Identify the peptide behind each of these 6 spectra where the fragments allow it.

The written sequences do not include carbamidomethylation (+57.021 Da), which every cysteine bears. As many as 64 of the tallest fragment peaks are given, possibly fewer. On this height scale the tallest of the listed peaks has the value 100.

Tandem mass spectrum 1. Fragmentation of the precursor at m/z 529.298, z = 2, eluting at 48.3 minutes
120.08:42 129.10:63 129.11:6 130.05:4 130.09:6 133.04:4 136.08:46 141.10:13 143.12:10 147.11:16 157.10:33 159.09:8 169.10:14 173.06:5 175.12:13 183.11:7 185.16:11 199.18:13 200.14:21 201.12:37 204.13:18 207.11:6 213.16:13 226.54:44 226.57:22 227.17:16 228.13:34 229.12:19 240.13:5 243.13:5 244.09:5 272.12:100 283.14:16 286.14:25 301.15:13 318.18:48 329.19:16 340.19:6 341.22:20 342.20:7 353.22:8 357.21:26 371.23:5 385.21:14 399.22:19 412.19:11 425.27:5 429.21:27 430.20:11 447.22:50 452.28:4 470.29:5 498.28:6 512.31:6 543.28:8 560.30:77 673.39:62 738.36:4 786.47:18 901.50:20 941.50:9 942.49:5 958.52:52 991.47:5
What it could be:
1. VGDLLIENGK	about even
2. VGDILIENGK	about even
The I/L forms fit the peaks equally well.
Measured neutral mass: 1056.581 Da
Peak assignments (best match): {"a2": 129.10, "y1-NH3": 130.09, "y1": 147.11, "b2": 157.10, "internal-GD": 173.06, "internal-LL-CO": 199.18, "internal-DL-CO": 201.12, "y2": 204.13, "internal-LL": 227.17, "internal-DL": 229.12, "internal-IE": 243.13, "internal-EN": 244.09, "b3": 272.12, "internal-GDL": 286.14, "y3-NH3": 301.15, "y3": 318.18, "internal-DLL": 342.20, "a4": 357.21, "b4": 385.21, "internal-GDLL": 399.22, "y4-H2O": 429.21, "y4": 447.22, "y5-NH3": 543.28, "y5": 560.30, "y6": 673.39, "y7": 786.47, "y8": 901.50, "y9-NH3": 941.50, "y9": 958.52}

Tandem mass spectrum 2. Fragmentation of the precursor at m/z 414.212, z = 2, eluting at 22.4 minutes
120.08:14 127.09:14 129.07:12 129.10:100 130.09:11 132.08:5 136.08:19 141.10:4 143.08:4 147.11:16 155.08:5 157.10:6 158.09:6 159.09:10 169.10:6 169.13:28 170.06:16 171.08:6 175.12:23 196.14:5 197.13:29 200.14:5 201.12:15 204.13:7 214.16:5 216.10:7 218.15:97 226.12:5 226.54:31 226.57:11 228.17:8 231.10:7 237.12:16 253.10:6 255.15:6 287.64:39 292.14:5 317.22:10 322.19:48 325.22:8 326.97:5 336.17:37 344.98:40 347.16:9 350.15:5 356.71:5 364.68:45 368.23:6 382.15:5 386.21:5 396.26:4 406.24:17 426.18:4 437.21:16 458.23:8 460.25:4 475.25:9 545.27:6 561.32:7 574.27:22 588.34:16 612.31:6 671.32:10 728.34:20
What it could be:
1. VGPHDFR	almost certain
Formula: C37H54N12O10
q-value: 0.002
Measured neutral mass: 826.409 Da
Peak assignments: {"imm(F)": 120.08, "a2": 129.10, "b2": 157.10, "y1-NH3": 158.09, "y1": 175.12, "y4 2+": 287.64, "internal-GPH": 292.14, "y2": 322.19, "y5 2+": 336.17, "internal-PHD": 350.15, "y6 2+": 364.68, "y3": 437.21, "y4": 574.27, "y5": 671.32, "y6": 728.34}

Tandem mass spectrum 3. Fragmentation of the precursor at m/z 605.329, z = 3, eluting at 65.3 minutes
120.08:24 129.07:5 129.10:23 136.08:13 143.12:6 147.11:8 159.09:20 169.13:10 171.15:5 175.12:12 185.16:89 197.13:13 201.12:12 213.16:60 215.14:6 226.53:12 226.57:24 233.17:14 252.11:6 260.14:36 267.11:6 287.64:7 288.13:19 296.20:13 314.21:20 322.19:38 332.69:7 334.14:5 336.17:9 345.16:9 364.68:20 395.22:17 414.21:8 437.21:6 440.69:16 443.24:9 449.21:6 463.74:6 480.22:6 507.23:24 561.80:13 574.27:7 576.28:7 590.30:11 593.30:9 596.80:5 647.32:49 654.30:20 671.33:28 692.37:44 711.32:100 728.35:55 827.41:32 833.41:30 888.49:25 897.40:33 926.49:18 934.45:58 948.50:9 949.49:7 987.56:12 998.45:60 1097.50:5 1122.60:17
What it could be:
1. LVEHNVPVVVGPHDFR	almost certain
Formula: C83H128N24O22
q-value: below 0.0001
Measured neutral mass: 1812.965 Da
Peak assignments: {"imm(F)": 120.08, "internal-VP-CO": 169.13, "y1": 175.12, "a2": 185.16, "internal-VP": 197.13, "b2": 213.16, "internal-HN": 252.11, "internal-EH": 267.11, "y4 2+": 287.64, "internal-VPV": 296.20, "a3": 314.21, "y2": 322.19, "y5 2+": 336.17, "y6 2+": 364.68, "b7 2+": 395.22, "y7 2+": 414.21, "y3": 437.21, "y8 2+": 463.74, "internal-VEHN": 480.22, "y10 2+": 561.80, "y4": 574.27, "b5-NH3": 576.28, "b5": 593.30, "y5-NH3": 654.30, "y5": 671.33, "b6": 692.37, "y6-NH3": 711.32, "y6": 728.35, "y7": 827.41, "b8": 888.49, "y8": 926.49, "b9": 987.56, "y10": 1122.60}

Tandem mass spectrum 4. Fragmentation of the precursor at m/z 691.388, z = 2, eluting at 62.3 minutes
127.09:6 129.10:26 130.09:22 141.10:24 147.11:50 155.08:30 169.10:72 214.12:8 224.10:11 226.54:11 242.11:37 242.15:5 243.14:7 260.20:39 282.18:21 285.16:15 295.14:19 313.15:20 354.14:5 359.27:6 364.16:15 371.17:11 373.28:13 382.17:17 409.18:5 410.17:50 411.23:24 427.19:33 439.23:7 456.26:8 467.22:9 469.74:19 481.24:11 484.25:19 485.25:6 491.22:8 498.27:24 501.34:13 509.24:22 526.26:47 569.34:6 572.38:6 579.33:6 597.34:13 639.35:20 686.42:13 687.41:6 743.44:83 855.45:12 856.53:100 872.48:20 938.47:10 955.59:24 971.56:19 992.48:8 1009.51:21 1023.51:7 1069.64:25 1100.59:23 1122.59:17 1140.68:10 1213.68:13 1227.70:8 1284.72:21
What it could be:
1. PGSANVIGGQGAIIK	highly likely
Formula: C60H104N18O19
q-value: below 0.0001
Measured neutral mass: 1380.761 Da
Peak assignments: {"a2": 127.09, "y1-H2O": 129.10, "y1-NH3": 130.09, "y1": 147.11, "b2": 155.08, "a3": 214.12, "b3-H2O": 224.10, "b3": 242.11, "internal-GAI": 242.15, "y2": 260.20, "a4": 285.16, "b4-H2O": 295.14, "b4": 313.15, "y3": 373.28, "b5-H2O": 409.18, "b5-NH3": 410.17, "b5": 427.19, "a6": 498.27, "y5": 501.34, "b6-NH3": 509.24, "b6": 526.26, "b7": 639.35, "y7": 686.42, "y8": 743.44, "y9": 856.53, "b11": 938.47, "y10": 955.59, "b12-NH3": 992.48, "b12": 1009.51, "y11": 1069.64, "b13": 1122.59, "y12": 1140.68, "y13": 1227.70, "y14": 1284.72}

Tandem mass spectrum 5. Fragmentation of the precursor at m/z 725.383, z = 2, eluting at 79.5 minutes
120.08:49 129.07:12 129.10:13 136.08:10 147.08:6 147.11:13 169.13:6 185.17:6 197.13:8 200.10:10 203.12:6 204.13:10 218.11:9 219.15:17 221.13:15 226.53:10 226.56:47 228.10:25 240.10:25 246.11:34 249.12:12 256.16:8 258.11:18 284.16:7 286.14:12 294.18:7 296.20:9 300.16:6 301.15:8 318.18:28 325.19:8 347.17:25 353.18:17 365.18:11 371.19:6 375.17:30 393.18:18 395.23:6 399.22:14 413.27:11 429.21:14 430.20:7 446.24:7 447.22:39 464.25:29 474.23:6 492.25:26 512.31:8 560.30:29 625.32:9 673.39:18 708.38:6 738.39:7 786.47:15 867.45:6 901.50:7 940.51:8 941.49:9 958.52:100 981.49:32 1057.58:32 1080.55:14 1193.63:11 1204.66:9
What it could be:
1. SGTFVGDLLIENGK	about even
2. SGTFVGDILIENGK	about even
The I/L forms fit the peaks equally well.
Measured neutral mass: 1448.751 Da
Peak assignments (best match): {"imm(F)": 120.08, "y1-H2O": 129.10, "y1": 147.11, "y2": 204.13, "a3": 218.11, "internal-TF-CO": 221.13, "b3-H2O": 228.10, "b3": 246.11, "internal-TF": 249.12, "internal-GDL": 286.14, "y3-NH3": 301.15, "y3": 318.18, "b4-H2O": 375.17, "b4": 393.18, "internal-GDLL": 399.22, "y4-H2O": 429.21, "y4": 447.22, "a5": 464.25, "b5-H2O": 474.23, "b5": 492.25, "y5": 560.30, "y6": 673.39, "y7": 786.47, "y8": 901.50, "y9-H2O": 940.51, "y9-NH3": 941.49, "y9": 958.52, "y10": 1057.58, "y11": 1204.66}

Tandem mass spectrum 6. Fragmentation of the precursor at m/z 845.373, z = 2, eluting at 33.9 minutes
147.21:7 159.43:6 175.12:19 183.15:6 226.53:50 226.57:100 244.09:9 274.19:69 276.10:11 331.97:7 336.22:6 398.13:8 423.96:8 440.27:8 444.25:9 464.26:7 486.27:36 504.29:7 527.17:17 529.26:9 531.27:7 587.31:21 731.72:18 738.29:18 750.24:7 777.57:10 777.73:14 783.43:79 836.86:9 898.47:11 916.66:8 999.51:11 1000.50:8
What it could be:
1. QDGNEM[Oxidation]TDPVTPDVR	almost certain
Formula: C67H108N20O29S
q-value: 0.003
Measured neutral mass: 1688.731 Da
Peak assignments: {"y1": 175.12, "b2": 244.09, "y2": 274.19, "b4-NH3": 398.13, "y4": 486.27, "b5-NH3": 527.17, "y5": 587.31, "y7": 783.43, "parent-NH3 2+": 836.86, "y8": 898.47, "y9": 999.51}

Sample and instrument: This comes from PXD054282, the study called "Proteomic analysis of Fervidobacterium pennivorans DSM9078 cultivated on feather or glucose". Source species: Fervidobacterium pennivorans DSM 9078. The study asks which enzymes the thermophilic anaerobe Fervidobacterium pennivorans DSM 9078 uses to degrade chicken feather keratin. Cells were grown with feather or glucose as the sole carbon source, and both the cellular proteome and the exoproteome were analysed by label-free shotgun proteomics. Experimental condition: strain: DSM 9078; genome: CP003260. The sample was digested using trypsin. The instrument in this experiment was Orbitrap Exploris 480.